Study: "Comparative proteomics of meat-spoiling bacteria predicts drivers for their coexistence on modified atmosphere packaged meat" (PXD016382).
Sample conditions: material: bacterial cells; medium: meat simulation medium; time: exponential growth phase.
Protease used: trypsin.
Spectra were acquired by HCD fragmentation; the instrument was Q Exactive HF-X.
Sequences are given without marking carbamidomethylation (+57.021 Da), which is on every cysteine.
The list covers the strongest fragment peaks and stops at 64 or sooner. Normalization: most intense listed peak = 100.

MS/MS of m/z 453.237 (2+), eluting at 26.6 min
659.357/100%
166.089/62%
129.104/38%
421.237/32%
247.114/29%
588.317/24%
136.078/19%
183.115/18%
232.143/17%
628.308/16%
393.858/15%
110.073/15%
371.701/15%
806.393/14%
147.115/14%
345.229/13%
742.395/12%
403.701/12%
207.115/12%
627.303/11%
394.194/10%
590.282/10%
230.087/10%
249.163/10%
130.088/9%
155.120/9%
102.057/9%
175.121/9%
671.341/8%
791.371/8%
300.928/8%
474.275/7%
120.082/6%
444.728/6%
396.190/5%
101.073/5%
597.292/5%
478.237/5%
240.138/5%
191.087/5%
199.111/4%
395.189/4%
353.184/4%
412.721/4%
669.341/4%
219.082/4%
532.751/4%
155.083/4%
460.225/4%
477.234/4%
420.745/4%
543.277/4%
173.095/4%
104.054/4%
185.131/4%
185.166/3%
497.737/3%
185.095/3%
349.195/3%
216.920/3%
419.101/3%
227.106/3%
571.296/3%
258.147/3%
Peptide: VM[Oxidation]ANEIGR - 0.99
PTMs: oxidation on M2; Chemical formula: C36H64N12O13S; Bond coverage: 7 of 7; Source protein: Translation initiation factor IF-2 (infB, A0A5F0MBC6); Protein's organism: Carnobacterium divergens; Precursor neutral mass: 904.459 Da; Order not fixed by the main ion series: none
Fragment annotation:
102.06: imm(E)
104.05: imm(M)
175.12: y1+
183.12: b2-CH4SO+
232.14: y2+
247.11: b2+
345.23: y3+
371.70: y7-CH4SO++
395.19: y7-NH3++
403.70: y7++
421.24: parent-CH4SO++
474.28: y4+
571.30: y5-NH3+
588.32: y5+
659.36: y6+
742.40: y7-CH4SO+
806.39: y7+